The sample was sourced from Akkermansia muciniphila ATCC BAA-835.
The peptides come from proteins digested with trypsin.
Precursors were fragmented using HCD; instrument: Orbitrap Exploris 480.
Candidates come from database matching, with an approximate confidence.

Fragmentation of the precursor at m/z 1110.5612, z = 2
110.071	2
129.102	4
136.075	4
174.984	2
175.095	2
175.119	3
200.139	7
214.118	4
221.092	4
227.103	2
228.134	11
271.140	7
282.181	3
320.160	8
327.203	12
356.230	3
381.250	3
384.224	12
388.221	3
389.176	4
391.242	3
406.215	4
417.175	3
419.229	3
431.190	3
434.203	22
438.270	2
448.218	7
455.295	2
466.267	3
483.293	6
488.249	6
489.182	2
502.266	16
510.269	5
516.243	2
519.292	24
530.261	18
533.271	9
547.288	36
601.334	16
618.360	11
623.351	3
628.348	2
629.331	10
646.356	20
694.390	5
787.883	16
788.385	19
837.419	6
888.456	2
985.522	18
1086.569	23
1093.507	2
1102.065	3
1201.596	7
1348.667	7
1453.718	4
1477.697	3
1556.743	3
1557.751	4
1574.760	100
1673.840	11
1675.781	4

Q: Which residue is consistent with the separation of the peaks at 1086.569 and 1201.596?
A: gap=115.027; residue=aspartate (D); residue mass=115.027

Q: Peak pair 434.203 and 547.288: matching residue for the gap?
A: The spacing comes out at 113.085. That corresponds to leucine or isoleucine (L/I), residue mass 113.084.

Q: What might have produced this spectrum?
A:
#1 YGVNIVPEFDTPGHALSFTR	firm, 99%

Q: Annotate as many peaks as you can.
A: 110.071 immonium H, 136.075 immonium Y, 175.119 y1, 200.139 internal-NI-CO, 214.118 internal-VN, 221.092 b2, 227.103 internal-PE, 228.134 internal-NI, 271.140 internal-GVN, 320.160 b3, 327.203 internal-VNI, 384.224 internal-GVNI, 417.175 b4-NH3, 419.229 internal-ALSF, 434.203 b4, 510.269 y4, 519.292 a5, 530.261 b5-NH3, 547.288 b5, 618.360 a6, 623.351 y5, 628.348 b6-H2O, 629.331 b6-NH3, 646.356 b6, 694.390 y6, 787.883 y14(2+), 788.385 y14(2+) M+1, 837.419 y15(2+), 985.522 y9, 1086.569 y10, 1201.596 y11, 1348.667 y12, 1477.697 y13, 1556.743 y14-H2O, 1557.751 y14-H2O M+1, 1574.760 y14, 1673.840 y15

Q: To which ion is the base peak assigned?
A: Peak m/z 1574.760 -> y14: the last 14 residues (PEFDTPGHALSFTR), charge 1+.